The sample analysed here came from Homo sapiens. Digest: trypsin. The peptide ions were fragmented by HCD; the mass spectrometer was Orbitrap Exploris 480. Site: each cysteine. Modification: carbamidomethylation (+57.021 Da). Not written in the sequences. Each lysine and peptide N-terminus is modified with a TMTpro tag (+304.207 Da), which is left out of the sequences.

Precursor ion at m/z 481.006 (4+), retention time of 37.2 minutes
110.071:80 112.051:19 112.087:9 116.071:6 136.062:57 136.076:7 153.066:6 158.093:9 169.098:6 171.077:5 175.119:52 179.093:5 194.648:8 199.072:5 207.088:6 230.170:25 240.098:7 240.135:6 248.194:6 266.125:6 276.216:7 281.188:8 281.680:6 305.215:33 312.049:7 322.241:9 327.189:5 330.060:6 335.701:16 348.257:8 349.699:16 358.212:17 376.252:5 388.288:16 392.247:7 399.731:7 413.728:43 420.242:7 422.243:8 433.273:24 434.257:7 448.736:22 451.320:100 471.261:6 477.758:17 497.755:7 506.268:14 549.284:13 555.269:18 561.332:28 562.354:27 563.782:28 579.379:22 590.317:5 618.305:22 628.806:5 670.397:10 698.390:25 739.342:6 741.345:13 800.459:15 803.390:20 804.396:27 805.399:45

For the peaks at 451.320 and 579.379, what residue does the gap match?
Observed difference: 128.059. Matching residue: glutamine (Q). Residue mass: 128.059.

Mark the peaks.
451.320 [y1] | 110.071 [imm(H)] | 413.728 [b4^2+] | 305.215 [cleaved tag] | 563.782 [b7^2+] | 561.332 [b2] | 562.354 [y2-17] | 698.390 [b3] | 433.273 [b1] | 579.379 [y2] | 555.269 [b7-17^2+] | 477.758 [b5^2+] | 349.699 [b3^2+] | 506.268 [b6^2+] | 670.397 [a3] | 497.755 [b6-17^2+] | 266.125 [internal-QH] | 281.680 [y2-17^2+]

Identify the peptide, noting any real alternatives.
QQHQQGDESQK - confident, 99%

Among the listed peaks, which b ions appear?
b1, b2, b3, b4, b5, b6 and b7.

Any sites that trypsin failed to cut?
No missed sites.

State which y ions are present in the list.
y1 and y2.

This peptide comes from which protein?
Semaphorin-3C (SEMA3C, Q99985), residues 714 to 724.